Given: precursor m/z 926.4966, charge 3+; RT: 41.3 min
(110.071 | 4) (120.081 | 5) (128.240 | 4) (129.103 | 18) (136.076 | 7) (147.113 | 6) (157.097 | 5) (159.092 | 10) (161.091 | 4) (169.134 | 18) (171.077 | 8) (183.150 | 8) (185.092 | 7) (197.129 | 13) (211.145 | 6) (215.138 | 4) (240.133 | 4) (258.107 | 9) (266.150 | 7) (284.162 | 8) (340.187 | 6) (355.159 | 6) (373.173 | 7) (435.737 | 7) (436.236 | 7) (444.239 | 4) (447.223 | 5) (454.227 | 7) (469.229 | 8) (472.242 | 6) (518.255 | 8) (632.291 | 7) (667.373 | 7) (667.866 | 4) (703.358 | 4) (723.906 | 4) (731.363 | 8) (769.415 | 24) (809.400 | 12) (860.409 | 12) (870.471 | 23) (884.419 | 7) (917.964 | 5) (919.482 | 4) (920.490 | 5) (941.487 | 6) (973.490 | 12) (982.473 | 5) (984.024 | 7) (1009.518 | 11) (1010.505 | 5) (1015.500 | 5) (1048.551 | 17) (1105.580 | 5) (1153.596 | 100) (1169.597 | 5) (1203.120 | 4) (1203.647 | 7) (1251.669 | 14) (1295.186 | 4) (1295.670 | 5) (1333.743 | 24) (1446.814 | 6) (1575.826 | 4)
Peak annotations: 1153.596 (y20²⁺), 1333.743 (y12), 169.134 (int. PV-CO), 129.103 (y1-H2O), 1048.551 (y18²⁺), 1251.669 (y22²⁺), 197.129 (int. PV), 1009.518 (y9), 258.107 (b3-H2O), 171.077 (b2-H2O), 731.363 (int. PIEEYV), 284.162 (int. SPV), 469.229 (int. PIEE), 183.150 (int. PI-CO), 984.024 (y17²⁺), 185.092 (int. SP), 136.076 (immonium Y), 373.173 (b4), 266.150 (int. SPV-H2O), 632.291 (int. PIEEY), 667.373 (y12²⁺), 454.227 (b5-H2O), 1446.814 (y13), 472.242 (b5), 211.145 (int. PI), 355.159 (b4-H2O), 340.187 (int. PIE), 147.113 (y1), 920.490 (prec-H2O³⁺), 157.097 (int. SP-CO), 1295.186 (y23²⁺), 215.138 (int. TI), 723.906 (y13²⁺), 161.091 (a2)
Interpretation: TSSPVPIEEYVELPVKGYEGLETIK (prob. 90%)
Modified residues: none
Monoisotopic mass: 2776.4422 Da
Precursor error: +9.3 ppm
Matched intensity: 64%
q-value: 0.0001
Protein: Cell division protein SepF (MMP1643, Q6LWR4)
Protein's organism: Methanococcus maripaludis
Measured neutral mass: 2776.468 Da

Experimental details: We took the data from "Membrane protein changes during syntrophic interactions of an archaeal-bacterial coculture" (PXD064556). Species in the dataset: Nitratidesulfovibrio vulgaris str. Hildenborough and Methanococcus maripaludis S2. Sample conditions: treatment: monoculture; material: whole cells; medium: CCMA medium, anaerobic, 37 °C; time: stationary phase. The protease used was trypsin. Mass spectrometer: Orbitrap Exploris 480. Fragmentation method: HCD.